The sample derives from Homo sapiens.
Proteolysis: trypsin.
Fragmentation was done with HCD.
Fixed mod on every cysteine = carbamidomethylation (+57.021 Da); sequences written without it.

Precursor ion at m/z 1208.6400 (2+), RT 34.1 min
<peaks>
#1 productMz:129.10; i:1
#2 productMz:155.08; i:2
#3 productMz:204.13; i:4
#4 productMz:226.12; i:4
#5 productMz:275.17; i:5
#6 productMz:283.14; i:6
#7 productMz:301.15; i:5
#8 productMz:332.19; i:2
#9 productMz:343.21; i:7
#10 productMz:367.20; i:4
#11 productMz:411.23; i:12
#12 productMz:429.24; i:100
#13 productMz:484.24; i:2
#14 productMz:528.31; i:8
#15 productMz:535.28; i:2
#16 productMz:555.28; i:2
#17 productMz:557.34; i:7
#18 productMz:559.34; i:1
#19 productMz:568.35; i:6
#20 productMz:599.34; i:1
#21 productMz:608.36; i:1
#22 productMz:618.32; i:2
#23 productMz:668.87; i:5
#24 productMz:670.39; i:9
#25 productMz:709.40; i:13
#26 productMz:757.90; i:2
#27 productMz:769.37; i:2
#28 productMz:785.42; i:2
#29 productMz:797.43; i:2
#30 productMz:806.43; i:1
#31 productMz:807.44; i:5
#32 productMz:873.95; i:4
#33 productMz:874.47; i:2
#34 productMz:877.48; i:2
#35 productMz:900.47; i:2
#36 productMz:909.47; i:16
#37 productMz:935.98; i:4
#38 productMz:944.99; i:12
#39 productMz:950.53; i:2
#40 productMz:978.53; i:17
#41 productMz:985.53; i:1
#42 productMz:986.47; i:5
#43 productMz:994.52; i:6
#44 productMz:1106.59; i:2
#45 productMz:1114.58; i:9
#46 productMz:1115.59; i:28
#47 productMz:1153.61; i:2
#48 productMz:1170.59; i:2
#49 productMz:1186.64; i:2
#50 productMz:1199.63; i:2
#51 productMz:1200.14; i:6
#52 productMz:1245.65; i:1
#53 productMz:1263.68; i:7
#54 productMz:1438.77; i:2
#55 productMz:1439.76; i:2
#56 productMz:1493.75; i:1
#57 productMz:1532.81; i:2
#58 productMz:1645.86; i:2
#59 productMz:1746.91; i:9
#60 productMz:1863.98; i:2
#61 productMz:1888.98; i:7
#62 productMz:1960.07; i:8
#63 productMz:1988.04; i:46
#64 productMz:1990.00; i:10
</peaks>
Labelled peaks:
204.13  y(2)
275.17  y(3)
332.19  y(4)
429.24  y(5)
528.31  y(6)
599.34  y(7)
670.39  y(8)
785.42  y(9)
985.53  y(11)
1153.61  y(13)
1438.77  y(16)
343.21  b(3)
608.36  b(6)
709.40  b(7)
877.48  b(9)
978.53  b(10)
1263.68  b(13)
1532.81  b(16)
1746.91  b(18)
873.95  b(18)(2+)
909.47  b(19)(2+)
1888.98  b(20)
944.99  b(20)(2+)
1988.04  b(21)
994.52  b(21)(2+)
129.10  y(1)-18
1245.65  b(13)-18
757.90  b(16)-18(2+)
807.44  b(17)-18(2+)
900.47  b(19)-18(2+)
935.98  b(20)-18(2+)
950.53  a(10)
1199.63  prec-18(2+)
1200.14  prec-17(2+)
155.08  int. PG
226.12  int. PGA
283.14  int. PGAG
367.20  int. PPAT
484.24  int. PATVD
535.28  int. PPATPA
555.28  int. PATPTS
1439.76  y(16) iso1
Candidate: RSVPPATPATPTSPATVDAAVPGAGK
Conf.: 99%
Modified residues: none | Chemical formula: C105H174N30O35 | Monoisotopic mass: 2415.2758 Da | Precursor mass error: -4.3 ppm | Source protein: Phostensin (PPP1R18, Q6NYC8) | Residues: 478-503 | Species: Homo sapiens | Measured neutral mass: 2415.265 Da | Residues whose order the peaks leave open: R1-V3, P4-A6, P8-A9, P11-S13, P14-A15, G25-K26